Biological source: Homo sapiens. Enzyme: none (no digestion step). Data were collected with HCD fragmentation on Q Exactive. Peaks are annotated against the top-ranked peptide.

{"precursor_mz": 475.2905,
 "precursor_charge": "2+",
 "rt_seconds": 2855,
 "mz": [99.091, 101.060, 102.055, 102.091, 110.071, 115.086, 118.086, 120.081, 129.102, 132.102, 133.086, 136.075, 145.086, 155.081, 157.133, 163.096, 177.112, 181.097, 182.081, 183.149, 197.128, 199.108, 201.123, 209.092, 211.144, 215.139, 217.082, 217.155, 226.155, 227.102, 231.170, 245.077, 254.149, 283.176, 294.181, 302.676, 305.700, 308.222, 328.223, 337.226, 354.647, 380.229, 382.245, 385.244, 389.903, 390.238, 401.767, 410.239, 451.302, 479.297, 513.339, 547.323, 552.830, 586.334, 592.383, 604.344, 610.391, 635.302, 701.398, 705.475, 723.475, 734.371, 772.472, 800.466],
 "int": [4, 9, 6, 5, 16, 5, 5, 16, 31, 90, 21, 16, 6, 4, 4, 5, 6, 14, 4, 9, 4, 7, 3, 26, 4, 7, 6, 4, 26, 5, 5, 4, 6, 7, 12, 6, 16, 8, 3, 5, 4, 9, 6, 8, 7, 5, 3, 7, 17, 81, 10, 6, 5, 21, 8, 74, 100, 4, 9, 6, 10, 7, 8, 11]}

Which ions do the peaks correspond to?
y1+ = 132.102, y2+ = 231.170, y3+ = 328.223, y4+ = 385.244, y5+ = 513.339, y6+ = 610.391, y6++ = 305.700, y7+ = 723.475, b2+ = 227.102, b2-H2O+ = 209.092, b5-H2O+ = 547.323, b6-H2O+ = 604.344, b6-H2O++ = 302.676, b7-H2O+ = 701.398, b8-H2O+ = 800.466, a1+ = 102.055, a2+ = 199.108, internal GP = 155.081, internal PI-CO = 183.149, internal PV = 197.128, internal PI = 211.144, internal PK = 226.155, internal GPV = 254.149, internal PKG = 283.176, internal PKGP = 380.229, internal KGPV = 382.245, internal PKGPV = 479.297

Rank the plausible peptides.
* EPIPKGPVL 99%

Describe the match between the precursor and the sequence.
The deviation from the calculated m/z of 475.2895 is +2.1 ppm.